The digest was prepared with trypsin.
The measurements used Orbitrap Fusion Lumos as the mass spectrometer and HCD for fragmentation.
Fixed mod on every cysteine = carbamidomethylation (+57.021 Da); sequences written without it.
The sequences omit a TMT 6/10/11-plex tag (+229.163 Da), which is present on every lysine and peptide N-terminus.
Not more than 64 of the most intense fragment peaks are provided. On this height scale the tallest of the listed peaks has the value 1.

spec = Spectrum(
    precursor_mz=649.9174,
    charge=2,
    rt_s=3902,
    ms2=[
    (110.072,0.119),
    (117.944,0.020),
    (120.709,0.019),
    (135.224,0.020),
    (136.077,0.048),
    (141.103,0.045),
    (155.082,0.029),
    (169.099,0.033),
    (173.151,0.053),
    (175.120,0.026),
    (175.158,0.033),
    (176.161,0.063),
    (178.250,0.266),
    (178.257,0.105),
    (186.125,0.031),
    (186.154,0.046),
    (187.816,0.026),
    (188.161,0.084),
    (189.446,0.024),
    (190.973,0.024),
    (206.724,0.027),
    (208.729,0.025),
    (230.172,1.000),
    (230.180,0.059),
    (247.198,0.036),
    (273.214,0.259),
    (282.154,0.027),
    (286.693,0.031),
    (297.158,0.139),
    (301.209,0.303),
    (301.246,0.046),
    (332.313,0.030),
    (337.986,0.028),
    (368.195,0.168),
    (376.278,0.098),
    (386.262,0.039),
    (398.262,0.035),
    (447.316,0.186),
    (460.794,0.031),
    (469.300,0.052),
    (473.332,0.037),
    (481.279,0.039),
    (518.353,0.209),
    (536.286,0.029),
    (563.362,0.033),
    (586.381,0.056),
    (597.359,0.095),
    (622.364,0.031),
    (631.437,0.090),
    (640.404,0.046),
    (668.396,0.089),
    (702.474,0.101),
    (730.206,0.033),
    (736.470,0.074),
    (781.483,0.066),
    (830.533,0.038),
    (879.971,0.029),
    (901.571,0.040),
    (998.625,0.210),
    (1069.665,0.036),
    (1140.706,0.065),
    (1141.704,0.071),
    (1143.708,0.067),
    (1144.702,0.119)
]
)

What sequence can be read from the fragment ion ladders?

The 2+ precursor ion, m/z 649.9174, has neutral mass 1297.820 Da.

y series, C-terminal residue first, counted from water plus a proton (19.018):
y2 447.316: +428.298 = a gap, perhaps A + K(+229.16)
y3 518.353: +71.037 = A
y4 631.437: +113.084 = L/I
y5 702.474: +71.037 = A
y6 830.533: +128.059 = Q
y7 901.571: +71.038 = A
y8 998.625: +97.054 = P
The whole peptide (MH+) lies 300.20 above the last y ion, matching A with the terminal +229.16

Here is the b series, read from the N-terminus and starting from a proton (1.007):
b1 301.209: +300.202 = A with the terminal +229.16
b2 398.262: +97.053 = P
b3 469.300: +71.038 = A
b4 597.359: +128.059 = Q
b5 668.396: +71.037 = A
b6 781.483: +113.087 = L/I
Step from the final b ion to the whole peptide (MH+ - H2O): 499.33 = a stretch that the mass alone does not identify

That gives APAQALA(428.298 Da); these steps do not settle the rest. L is written for L/I.

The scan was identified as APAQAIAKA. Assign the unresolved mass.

428.298 Da is K(tmt)A, whose residues add up to 428.295.
Total: 1297.812 Da calculated, 1297.820 Da from the precursor.

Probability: 0.99
Ions assigned: 230.172 is cleaved tag; 273.214 is a1; 297.158 is internal PAQ; 301.209 is b1; 368.195 is internal PAQA; 398.262 is b2; 447.316 is y2; 469.300 is b3; 481.279 is internal PAQAI; 518.353 is y3; 597.359 is b4; 631.437 is y4; 640.404 is a5; 668.396 is b5; 702.474 is y5; 781.483 is b6; 830.533 is y6; 901.571 is y7; 998.625 is y8